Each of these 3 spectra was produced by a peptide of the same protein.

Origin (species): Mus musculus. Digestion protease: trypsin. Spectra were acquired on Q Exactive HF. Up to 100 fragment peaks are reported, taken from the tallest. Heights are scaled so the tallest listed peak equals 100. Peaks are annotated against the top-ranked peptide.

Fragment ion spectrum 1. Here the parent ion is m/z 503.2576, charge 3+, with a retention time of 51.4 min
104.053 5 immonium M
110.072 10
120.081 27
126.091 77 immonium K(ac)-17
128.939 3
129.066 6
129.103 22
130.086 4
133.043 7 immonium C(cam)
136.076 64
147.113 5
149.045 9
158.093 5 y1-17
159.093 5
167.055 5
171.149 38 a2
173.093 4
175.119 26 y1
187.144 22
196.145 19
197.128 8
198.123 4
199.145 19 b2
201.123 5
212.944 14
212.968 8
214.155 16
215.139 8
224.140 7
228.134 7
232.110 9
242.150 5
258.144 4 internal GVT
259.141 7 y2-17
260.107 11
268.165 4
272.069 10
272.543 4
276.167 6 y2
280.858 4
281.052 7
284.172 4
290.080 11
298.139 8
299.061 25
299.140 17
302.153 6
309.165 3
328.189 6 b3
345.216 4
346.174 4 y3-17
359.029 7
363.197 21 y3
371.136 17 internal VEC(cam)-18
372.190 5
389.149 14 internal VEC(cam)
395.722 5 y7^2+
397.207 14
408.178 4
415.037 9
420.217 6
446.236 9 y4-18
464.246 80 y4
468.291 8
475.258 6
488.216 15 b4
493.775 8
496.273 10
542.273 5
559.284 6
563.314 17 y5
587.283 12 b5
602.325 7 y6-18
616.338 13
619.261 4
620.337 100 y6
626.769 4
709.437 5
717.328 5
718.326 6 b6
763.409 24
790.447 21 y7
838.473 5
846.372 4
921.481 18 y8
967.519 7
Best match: VVEC(cam)VMK(ac)GVTSTR (99%)

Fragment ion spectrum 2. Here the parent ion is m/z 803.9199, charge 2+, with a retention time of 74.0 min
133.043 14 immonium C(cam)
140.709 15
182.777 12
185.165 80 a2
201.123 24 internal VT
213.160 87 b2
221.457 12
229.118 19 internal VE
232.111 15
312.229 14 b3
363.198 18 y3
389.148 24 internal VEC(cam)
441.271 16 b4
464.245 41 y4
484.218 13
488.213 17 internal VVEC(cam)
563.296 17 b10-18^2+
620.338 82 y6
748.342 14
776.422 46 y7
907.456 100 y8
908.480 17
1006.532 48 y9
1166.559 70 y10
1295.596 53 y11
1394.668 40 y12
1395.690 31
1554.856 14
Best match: LVVEC(cam)VMK(fo)GVTSTR (90%)

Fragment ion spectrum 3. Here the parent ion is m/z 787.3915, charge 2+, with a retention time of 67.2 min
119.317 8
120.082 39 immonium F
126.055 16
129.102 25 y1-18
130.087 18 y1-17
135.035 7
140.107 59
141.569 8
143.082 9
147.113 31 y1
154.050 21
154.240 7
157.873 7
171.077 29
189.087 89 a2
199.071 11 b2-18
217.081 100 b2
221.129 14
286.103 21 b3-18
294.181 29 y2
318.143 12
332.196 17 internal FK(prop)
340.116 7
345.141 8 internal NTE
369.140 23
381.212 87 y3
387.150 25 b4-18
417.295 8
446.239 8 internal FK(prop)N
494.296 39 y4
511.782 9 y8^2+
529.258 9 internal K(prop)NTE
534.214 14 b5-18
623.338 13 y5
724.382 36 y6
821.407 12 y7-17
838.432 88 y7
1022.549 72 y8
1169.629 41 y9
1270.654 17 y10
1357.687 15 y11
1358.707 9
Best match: SESTFK(prop)NTEISFK (90%)

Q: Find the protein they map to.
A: Fatty acid-binding protein, adipocyte (Fabp4, P04117).

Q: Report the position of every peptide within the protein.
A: SESTFKNTEISFK (54-66), LVVECVMKGVTSTR (114-127), VVECVMKGVTSTR (115-127).

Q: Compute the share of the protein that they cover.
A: 20% (27 of 132 residues).